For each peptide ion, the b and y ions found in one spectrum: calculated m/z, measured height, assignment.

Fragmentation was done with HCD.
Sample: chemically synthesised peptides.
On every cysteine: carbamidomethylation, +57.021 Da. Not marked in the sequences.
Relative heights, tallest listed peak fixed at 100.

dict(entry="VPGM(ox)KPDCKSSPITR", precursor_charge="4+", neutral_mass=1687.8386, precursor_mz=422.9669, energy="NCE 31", msms=[(175.119,17.27,"y1"),(197.128,4.10,"b2"),(243.655,67.72,"y4^2+"),(276.167,46.80,"y2"),(287.171,3.41,"y5^2+"),(387.529,2.14,"y10^3+"),(389.251,37.35,"y3"),(394.735,8.83,"y7^2+"),(401.185,8.96,"b4"),(401.855,2.97,"b11^3+"),(474.750,81.40,"y8^2+"),(479.239,3.31,"y12^3+"),(486.303,100.00,"y4"),(498.246,30.62,"y13^3+"),(515.246,1.16,"b9^2+"),(529.280,1.13,"b5"),(530.597,96.09,"y14^3+"),(532.264,6.77,"y9^2+"),(573.336,46.48,"y5"),(580.790,47.61,"y10^2+"),(602.278,1.72,"b11^2+"),(644.838,21.02,"y11^2+"),(660.367,93.80,"y6"),(718.355,5.12,"y12^2+"),(746.866,24.34,"y13^2+"),(788.462,8.55,"y7"),(948.493,3.55,"y8"),(1063.520,1.52,"y9"),(1160.573,8.78,"y10")])

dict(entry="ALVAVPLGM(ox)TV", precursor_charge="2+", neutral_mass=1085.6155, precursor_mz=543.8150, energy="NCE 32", msms=[(118.086,17.69,"y1"),(185.128,60.60,"b2"),(219.134,24.00,"y2"),(284.197,66.36,"b3"),(355.234,60.35,"b4"),(536.275,5.61,"y5"),(633.328,100.00,"y6"),(721.461,6.30,"b8"),(732.396,10.47,"y7")])

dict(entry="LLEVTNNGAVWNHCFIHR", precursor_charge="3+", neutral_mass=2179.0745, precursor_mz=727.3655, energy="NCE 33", msms=[(175.119,43.85,"y1"),(227.175,100.00,"b2"),(312.178,25.44,"y2"),(356.218,51.12,"b3"),(425.262,12.88,"y3"),(435.214,6.69,"y6^2+"),(455.286,6.04,"b4"),(492.235,7.62,"y7^2+"),(572.330,18.63,"y4"),(585.275,19.36,"y8^2+"),(634.809,24.12,"y9^2+"),(670.327,17.48,"y10^2+"),(698.838,28.83,"y11^2+"),(732.361,29.44,"y5"),(755.860,30.52,"y12^2+"),(804.883,8.79,"b14^2+"),(812.881,37.70,"y13^2+"),(863.405,78.42,"y14^2+"),(869.420,37.48,"y6"),(912.939,48.29,"y15^2+"),(977.460,56.69,"y16^2+"),(983.463,49.76,"y7"),(1034.003,9.50,"y17^2+"),(1169.542,62.84,"y8"),(1268.611,22.16,"y9"),(1339.648,6.59,"y10"),(1396.669,8.66,"y11"),(1510.712,4.19,"y12"),(1624.755,3.62,"y13")])

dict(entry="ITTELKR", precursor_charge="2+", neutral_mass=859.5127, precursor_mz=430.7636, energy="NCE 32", msms=[(175.119,100.00,"y1"),(215.139,15.82,"b2"),(323.698,19.73,"y5^2+"),(374.222,34.30,"y6^2+"),(416.298,14.20,"y3"),(545.341,17.71,"y4"),(646.388,70.17,"y5"),(747.436,69.63,"y6")])

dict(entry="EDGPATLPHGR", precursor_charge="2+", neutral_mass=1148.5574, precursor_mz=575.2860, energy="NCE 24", msms=[(175.119,1.54,"y1"),(232.140,9.69,"y2"),(245.077,2.72,"b2"),(302.098,0.82,"b3"),(369.199,5.11,"y3"),(399.151,0.48,"b4"),(424.741,24.73,"y8^2+"),(453.251,59.47,"y9^2+"),(466.252,100.00,"y4"),(470.188,4.16,"b5"),(510.765,7.39,"y10^2+"),(571.236,6.20,"b6"),(579.336,32.71,"y5"),(680.384,27.61,"y6"),(684.320,11.99,"b7"),(751.421,6.87,"y7"),(848.474,7.03,"y8"),(905.495,7.29,"y9"),(918.432,3.33,"b9"),(975.453,0.89,"b10")])

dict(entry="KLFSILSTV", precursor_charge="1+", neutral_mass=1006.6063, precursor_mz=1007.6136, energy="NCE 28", msms=[(242.186,4.19,"b2"),(306.166,2.72,"y3"),(389.255,13.09,"b3"),(419.250,2.14,"y4"),(476.287,15.41,"b4"),(589.371,81.40,"b5"),(619.366,3.49,"y6"),(702.455,100.00,"b6"),(766.435,4.62,"y7"),(789.487,54.83,"b7"),(879.519,2.61,"y8"),(890.535,54.20,"b8")])

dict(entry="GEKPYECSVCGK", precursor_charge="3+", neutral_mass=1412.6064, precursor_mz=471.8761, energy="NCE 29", msms=[(147.113,33.79,"y1"),(187.071,39.28,"b2"),(204.134,27.49,"y2"),(315.166,10.66,"b3"),(352.666,9.81,"b6^2+"),(355.652,15.99,"y6^2+"),(364.165,58.11,"y3"),(463.233,100.00,"y4"),(550.265,94.53,"y5"),(575.282,38.21,"b5"),(614.278,65.28,"y10^2+"),(704.325,29.83,"b6"),(710.296,54.49,"y6"),(864.356,10.50,"b7")])

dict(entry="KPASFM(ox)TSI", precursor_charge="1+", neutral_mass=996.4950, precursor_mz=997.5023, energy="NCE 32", msms=[(226.155,28.83,"b2"),(297.192,47.49,"b3"),(320.182,10.26,"y3"),(384.224,56.30,"b4"),(467.217,11.01,"y4"),(531.293,100.00,"b5"),(678.328,32.93,"b6"),(772.355,8.57,"y7"),(779.376,38.48,"b7"),(866.408,33.25,"b8"),(869.407,72.75,"y8")])

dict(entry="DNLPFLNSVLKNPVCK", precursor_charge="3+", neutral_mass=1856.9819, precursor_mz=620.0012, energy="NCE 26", msms=[(147.113,0.42,"y1"),(230.077,39.18,"b2"),(307.143,2.98,"y2"),(343.161,5.12,"b3"),(429.747,0.27,"y7^2+"),(503.265,2.10,"y4"),(522.797,0.28,"y9^2+"),(579.819,1.65,"y10^2+"),(617.308,2.29,"y5"),(636.361,3.06,"y11^2+"),(709.895,9.58,"y12^2+"),(745.403,1.44,"y6"),(758.421,100.00,"y13^2+"),(814.963,8.84,"y14^2+"),(858.487,2.00,"y7"),(957.555,0.98,"y8"),(1044.587,0.82,"y9"),(1158.630,0.78,"y10")])

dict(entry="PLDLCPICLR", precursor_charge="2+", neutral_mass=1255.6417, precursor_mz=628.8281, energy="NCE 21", msms=[(175.119,3.43,"y1"),(211.144,31.03,"b2"),(288.203,3.02,"y2"),(326.171,37.52,"b3"),(409.704,1.59,"y6^2+"),(439.255,29.44,"b4"),(448.234,8.26,"y3"),(580.302,6.57,"y9^2+"),(599.286,51.56,"b5"),(658.370,100.00,"y5"),(696.339,1.02,"b6"),(809.423,5.00,"b7"),(818.401,56.15,"y6"),(931.485,22.51,"y7"),(969.453,1.34,"b8"),(1046.512,61.87,"y8"),(1082.537,3.12,"b9"),(1159.596,7.90,"y9")])